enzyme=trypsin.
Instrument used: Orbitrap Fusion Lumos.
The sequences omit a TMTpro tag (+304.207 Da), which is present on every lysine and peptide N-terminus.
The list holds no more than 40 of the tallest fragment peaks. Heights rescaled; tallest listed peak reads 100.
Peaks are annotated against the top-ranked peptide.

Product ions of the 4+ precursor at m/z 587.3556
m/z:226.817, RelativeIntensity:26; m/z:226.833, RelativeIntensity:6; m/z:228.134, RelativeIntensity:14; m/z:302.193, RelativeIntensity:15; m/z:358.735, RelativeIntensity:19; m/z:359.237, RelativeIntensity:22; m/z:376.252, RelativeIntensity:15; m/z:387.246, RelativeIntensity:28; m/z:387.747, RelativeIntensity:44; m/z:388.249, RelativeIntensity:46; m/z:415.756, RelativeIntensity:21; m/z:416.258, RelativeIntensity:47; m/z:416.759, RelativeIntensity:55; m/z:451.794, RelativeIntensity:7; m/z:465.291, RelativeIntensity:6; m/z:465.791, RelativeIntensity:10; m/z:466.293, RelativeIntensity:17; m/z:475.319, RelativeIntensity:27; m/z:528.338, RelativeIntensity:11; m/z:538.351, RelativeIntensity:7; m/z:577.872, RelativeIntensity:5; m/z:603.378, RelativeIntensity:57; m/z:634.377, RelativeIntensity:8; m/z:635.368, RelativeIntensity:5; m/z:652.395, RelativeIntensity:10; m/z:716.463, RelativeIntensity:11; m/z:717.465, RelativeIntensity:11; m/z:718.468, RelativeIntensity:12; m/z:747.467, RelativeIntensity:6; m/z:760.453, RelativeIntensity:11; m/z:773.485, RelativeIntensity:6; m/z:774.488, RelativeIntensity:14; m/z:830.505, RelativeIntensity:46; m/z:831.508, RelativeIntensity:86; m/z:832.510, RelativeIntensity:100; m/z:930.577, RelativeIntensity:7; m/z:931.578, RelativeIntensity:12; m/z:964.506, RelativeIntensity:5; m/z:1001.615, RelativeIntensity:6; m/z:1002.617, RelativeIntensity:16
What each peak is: no ion series assigned
Candidate: unassigned
Observed mass: 2345.393 Da